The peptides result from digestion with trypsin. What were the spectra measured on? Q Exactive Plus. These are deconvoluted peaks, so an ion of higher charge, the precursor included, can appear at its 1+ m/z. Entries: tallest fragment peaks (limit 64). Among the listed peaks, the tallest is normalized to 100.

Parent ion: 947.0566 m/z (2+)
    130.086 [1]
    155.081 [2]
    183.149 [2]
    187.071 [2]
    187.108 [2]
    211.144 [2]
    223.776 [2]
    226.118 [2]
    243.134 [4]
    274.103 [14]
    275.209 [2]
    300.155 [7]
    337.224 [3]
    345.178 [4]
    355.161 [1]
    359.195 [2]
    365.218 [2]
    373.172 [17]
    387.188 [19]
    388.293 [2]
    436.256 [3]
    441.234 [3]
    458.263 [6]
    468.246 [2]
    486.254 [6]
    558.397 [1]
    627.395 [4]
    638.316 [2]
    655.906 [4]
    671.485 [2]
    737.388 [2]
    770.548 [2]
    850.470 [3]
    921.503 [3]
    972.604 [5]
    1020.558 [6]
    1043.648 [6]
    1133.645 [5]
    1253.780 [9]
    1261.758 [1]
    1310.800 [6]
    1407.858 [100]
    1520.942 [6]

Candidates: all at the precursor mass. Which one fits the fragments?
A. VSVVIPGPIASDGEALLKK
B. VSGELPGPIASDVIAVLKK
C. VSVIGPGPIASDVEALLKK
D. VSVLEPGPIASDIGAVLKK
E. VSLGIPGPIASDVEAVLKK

B = VSGELPGPIASDVIAVLKK. Match counts for b and y ions: 3 for A, 19 for B, 3 for C, 4 for D and 4 for E.

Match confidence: firm
Annotation:
ion	m/z
y2	275.21
y3	388.29
y5	558.40
y6	671.49
y7	770.55
y9	972.60
y10	1043.65
y12	1253.78
y12++	627.40
y13	1310.80
y13++	655.91
y14	1407.86
y15	1520.94
b2	187.11
b4	373.17
b5	486.25
b8	737.39
b9	850.47
b10	921.50
y1-NH3	130.09
b3-H2O	226.12
b4-H2O	355.16
b5-H2O	468.25
a4	345.18
a5	458.26
internal PG	155.08
internal LP-CO	183.15
internal GE	187.07
internal LP	211.14
internal EL	243.13
internal SGE	274.10
internal GEL	300.16
internal LPGP	365.22
internal SGEL	387.19
internal PGPIA	436.26